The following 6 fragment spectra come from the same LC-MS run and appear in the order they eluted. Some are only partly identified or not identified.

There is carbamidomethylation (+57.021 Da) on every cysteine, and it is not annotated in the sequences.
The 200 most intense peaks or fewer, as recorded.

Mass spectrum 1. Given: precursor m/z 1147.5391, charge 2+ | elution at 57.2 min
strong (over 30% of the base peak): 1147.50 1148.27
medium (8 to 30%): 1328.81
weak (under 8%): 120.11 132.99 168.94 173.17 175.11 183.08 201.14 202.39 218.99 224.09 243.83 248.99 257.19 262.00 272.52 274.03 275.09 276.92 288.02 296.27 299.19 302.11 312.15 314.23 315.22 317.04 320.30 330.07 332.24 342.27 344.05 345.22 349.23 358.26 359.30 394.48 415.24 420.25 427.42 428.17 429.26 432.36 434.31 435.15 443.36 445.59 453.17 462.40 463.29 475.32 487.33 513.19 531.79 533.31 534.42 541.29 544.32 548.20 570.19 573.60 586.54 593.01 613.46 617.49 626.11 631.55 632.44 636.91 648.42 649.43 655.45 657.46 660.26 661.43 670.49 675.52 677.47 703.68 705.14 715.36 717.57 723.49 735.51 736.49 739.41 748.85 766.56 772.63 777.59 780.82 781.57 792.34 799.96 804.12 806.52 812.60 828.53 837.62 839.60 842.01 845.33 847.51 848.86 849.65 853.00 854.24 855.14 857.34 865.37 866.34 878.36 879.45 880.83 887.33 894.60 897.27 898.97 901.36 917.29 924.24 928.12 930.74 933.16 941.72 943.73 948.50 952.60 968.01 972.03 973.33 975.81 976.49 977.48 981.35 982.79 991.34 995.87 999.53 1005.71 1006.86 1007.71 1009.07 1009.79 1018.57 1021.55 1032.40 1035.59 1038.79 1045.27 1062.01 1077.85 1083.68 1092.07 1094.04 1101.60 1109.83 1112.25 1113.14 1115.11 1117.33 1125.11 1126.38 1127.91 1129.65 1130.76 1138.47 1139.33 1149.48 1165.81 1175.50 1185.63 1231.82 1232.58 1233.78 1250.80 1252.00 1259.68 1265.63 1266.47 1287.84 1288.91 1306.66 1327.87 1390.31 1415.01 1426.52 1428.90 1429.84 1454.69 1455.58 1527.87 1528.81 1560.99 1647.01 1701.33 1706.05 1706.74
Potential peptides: {"TACGGFTAVTPTGEHASWISSR at M+1": "99%"}
Theoretical neutral mass: 2292.0593 Da
Matched intensity: 17%
Cleavages seen: 14 of 21
Protein's organism: Methylorubrum extorquens
Order not fixed by the main ion series: T1-A2, G4-T7, P11-T12, G13-E14
Assignments: immonium F 120.11, b2 173.17, y1 175.11, y3 349.23, y4 462.40, y4+i 463.29, y5 648.42, y5+i 649.43, b7-H2O 677.47, y6 735.51, y6+i 736.49, b8 766.56, y15^2 799.96, y7 806.52, a9 837.62, b9-H2O 847.51, b9 865.37, y8 943.73, b10-H2O 948.50, b19^2 973.33, y19^2 981.35, y10 1129.65, y10+i 1130.76, precursor-H2O^2 1138.47, y12 1327.87, y13 1428.90, y13+i 1429.84, y14 1527.87, y14+i 1528.81

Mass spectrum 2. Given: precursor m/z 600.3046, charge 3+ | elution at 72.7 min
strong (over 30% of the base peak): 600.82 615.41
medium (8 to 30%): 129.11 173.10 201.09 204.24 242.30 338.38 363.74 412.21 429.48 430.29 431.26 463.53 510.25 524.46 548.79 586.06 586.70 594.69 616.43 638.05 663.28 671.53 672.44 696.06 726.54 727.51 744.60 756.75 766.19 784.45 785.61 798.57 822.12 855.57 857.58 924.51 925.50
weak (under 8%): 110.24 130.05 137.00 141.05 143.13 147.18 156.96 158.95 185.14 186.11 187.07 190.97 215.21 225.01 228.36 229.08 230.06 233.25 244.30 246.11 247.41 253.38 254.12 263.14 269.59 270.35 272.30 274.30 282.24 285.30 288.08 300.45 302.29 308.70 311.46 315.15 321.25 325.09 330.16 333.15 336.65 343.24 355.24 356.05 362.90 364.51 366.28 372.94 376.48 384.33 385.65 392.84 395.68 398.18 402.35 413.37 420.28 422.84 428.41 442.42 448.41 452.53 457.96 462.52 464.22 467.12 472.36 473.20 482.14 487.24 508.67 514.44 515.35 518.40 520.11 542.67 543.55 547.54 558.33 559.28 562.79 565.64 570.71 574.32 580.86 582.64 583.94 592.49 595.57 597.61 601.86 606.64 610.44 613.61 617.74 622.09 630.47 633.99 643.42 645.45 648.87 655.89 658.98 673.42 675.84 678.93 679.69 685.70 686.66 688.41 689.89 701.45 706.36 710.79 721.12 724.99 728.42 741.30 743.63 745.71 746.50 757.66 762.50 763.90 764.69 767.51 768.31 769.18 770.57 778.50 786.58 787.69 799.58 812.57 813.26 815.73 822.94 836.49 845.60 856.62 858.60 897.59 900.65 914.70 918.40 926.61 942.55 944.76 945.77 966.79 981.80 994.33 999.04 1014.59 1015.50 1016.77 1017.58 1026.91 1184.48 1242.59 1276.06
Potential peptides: {"[+43.0058]-IDHDFIASLEGKPEGK": "50%", "another sequence or form": "50%"}
Assignments: immonium H 110.24, a1 or y1-H2O 129.11, y1 147.18, y2 204.24, b2 272.30, b6^2 392.84, b7^2 428.41, y8^2 429.48, y4 430.29, y4+i 431.26, y10^2 508.67, y14^3 510.25, y5 558.33, precursor-H2O^3 594.69, y6 615.41, y6+i 616.43, b12^2 685.70, y13^2 696.06, y7 744.60, y7+i 745.71, y14^2 764.69, b6 784.45, b14^2 798.57, y15^2 822.12, b7 855.57, b7+i 856.62, y8 857.58, y8+i 858.60, b8 942.55

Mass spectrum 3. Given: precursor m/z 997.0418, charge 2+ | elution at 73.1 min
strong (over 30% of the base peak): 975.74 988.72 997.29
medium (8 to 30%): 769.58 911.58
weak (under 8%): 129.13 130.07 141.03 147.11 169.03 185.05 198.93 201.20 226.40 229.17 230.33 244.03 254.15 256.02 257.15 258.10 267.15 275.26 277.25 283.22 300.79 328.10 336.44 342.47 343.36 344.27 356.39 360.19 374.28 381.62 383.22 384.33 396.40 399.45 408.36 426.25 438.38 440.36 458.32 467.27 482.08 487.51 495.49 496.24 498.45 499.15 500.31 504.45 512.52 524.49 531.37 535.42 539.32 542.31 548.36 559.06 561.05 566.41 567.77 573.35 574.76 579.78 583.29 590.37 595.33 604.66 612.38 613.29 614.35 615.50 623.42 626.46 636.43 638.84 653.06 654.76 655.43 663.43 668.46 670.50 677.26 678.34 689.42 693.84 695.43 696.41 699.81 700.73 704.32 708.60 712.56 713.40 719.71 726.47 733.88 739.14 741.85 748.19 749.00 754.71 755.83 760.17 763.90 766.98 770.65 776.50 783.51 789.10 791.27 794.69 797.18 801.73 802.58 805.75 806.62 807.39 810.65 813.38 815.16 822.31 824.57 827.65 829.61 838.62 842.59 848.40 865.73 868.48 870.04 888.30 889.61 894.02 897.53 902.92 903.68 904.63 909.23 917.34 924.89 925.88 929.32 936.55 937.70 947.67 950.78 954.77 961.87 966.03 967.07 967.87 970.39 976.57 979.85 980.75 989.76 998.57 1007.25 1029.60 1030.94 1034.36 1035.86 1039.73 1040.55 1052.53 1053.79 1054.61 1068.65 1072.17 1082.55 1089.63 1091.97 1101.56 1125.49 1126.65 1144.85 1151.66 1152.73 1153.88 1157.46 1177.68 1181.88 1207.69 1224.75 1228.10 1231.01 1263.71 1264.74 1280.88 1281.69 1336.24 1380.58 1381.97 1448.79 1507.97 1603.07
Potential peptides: {"[+43.0058]-GAPDDLTKLNGVGPQLVQK": "80%", "another sequence or form": "20%"}
Assignments: y1-H2O 129.13, y1 147.11, y2 275.26, y3 374.28, b4 384.33, y4 487.51, b5 499.15, b6 612.38, y6 712.56, y7 769.58, y7+i 770.65, b8-NH3 824.57, y8 868.48, y17^2 911.58, y9 925.88, b9-H2O 936.55, y10 1039.73, y10+i 1040.55, y11 1152.73, y11+i 1153.88, b12-NH3 1207.69, b12 1224.75, b13-NH3 1264.74, y12 1280.88, y13 1381.97

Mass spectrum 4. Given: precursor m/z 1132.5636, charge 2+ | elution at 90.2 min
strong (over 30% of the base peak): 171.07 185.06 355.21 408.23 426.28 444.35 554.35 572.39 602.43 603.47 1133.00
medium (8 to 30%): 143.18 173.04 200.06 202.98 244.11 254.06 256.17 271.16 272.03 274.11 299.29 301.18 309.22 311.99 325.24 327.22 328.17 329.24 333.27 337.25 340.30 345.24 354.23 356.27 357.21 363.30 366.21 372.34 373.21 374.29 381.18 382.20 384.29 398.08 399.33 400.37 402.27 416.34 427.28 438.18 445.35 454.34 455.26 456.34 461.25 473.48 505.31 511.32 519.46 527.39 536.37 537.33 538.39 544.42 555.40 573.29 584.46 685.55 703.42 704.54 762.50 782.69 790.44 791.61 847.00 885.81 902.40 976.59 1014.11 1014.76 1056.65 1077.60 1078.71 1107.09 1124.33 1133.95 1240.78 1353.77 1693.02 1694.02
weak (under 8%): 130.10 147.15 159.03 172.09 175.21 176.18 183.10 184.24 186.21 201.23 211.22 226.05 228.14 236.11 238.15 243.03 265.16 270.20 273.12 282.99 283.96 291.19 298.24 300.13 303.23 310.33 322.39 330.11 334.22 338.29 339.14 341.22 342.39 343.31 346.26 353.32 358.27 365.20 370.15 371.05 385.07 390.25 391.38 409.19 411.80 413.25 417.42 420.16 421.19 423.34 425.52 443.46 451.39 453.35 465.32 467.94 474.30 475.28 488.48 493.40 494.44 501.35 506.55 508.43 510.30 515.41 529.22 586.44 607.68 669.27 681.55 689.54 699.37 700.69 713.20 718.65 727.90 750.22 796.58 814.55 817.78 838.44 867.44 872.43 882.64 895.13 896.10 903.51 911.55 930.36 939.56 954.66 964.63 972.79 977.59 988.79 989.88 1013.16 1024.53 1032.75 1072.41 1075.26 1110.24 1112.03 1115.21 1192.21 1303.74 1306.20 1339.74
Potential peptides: {"AVTTAQPIELYTWSTPN[+0.9840]GWK": "95%"}
Theoretical neutral mass: 2263.1161 Da
Matched intensity: 38%
Cleavages seen: 17 of 19
Protein's organism: Methylorubrum extorquens
Order not fixed by the main ion series: A1-V2, P7-I8
Assignments: a2 143.18, y1 147.15, immonium W 159.03, b2 171.07, a3 244.11, b3 272.03, y2 333.27, a4 345.24, b4-H2O 355.21, b4-H2O+i 356.27, y3-H2O 372.34, b4 373.21, y3 390.25, a5 416.34, b5-H2O 426.28, b5-H2O+i 427.28, b5 444.35, b5+i 445.35, y4 505.31, a6 544.42, b6-H2O 554.35, b6 572.39, b6+i 573.29, y5 602.43, y5+i 603.47, y6 703.42, y6+i 704.54, b8 782.69, y7 790.44, y7+i 791.61, y14^2 847.00, b9 911.55, y8 976.59, y8+i 977.59, b10 1024.53, y9 1077.60, y9+i 1078.71, y10 1240.78, y11 1353.77, y14 1693.02, y14+i 1694.02

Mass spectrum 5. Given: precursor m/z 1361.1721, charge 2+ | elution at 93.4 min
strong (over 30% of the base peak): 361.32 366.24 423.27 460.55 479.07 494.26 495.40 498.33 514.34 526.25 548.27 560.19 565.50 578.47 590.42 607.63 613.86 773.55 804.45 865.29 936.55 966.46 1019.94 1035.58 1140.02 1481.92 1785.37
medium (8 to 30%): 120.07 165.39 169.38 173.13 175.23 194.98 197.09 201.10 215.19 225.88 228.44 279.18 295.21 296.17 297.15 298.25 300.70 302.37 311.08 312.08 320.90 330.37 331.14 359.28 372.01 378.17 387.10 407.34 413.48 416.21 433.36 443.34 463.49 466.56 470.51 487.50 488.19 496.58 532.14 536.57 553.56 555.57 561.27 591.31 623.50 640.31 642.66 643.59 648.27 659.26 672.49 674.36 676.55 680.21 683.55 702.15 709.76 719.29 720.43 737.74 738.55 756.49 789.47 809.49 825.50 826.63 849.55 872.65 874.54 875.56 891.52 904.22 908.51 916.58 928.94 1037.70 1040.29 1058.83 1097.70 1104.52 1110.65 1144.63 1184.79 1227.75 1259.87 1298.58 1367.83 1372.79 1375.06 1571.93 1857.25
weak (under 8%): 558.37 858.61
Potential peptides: {"FM[+15.9949]QALEEAPVAQVASEEAEDVVTLK at M+1": "90%"}
Theoretical neutral mass: 2719.3262 Da
Matched intensity: 25%
Cleavages seen: 10 of 24
Protein's organism: Methylorubrum extorquens
Order not fixed by the main ion series: F1-M2, P9-E17, A18-E19, D20-V21, T23-K25
Assignments: b2 295.21, y3 361.32, b3 423.27, y4-NH3 443.34, y4 460.55, b4 494.26, b5-NH3 590.42, b5 607.63, y6 674.36, b6-NH3 719.29, b7 865.29, y8 874.54, y8+i 875.56, a8 908.51, b8 936.55, y13-NH3 1372.79, b15-NH3 or y15-NH3 1571.93, y17 1785.37

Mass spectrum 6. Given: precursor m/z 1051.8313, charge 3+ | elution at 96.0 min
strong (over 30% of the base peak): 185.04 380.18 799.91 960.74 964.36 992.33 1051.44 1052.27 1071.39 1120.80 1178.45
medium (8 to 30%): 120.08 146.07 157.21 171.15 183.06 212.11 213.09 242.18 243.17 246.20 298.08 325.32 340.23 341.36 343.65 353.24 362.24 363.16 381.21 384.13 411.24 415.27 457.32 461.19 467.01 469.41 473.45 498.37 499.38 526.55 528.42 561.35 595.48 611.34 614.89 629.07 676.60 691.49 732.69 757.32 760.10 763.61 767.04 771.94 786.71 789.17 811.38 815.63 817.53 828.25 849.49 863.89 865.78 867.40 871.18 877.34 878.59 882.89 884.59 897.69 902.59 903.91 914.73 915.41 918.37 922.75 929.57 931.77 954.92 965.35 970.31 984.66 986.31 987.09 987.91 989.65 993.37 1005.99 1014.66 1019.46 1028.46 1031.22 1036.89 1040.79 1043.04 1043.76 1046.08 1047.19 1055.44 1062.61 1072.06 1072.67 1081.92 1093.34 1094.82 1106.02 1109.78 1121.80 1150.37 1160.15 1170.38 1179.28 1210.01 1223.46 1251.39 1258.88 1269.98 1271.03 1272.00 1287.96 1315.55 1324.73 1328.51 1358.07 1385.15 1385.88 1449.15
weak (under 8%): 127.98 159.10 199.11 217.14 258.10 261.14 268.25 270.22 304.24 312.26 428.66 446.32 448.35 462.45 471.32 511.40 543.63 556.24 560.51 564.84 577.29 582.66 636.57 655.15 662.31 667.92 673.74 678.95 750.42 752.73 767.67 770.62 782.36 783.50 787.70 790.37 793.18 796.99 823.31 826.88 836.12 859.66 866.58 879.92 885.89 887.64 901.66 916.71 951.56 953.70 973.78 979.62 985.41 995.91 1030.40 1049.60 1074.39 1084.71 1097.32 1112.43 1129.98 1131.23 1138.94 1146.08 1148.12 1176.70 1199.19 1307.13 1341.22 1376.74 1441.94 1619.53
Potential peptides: {"ALAQNNWDVGTPAYQAANAAMKDMMTAAAR at M+1": "35%", "another sequence or form": "65%"}
Assignments: a2 or y1-H2O 157.21, b2 185.04, y2 246.20, b4 384.13, y5-H2O 471.32, b5 498.37, b15^2 815.63, y19^2 992.33, b20^2 1014.66, y21^2 1071.39, y22^2 1120.80, y23^2 1178.45, y24^2 1271.03, y26^2 1385.15, y27^2 1449.15

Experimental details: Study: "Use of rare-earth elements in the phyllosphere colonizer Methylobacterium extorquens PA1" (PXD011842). Organism(s): Methylorubrum extorquens PA1. Experimental condition: strain: PA1; material: bacterial cells. Protease used: trypsin. MS/MS on Orbitrap Fusion, fragmentation by HCD. Fragment m/z values are accurate only to about 0.5.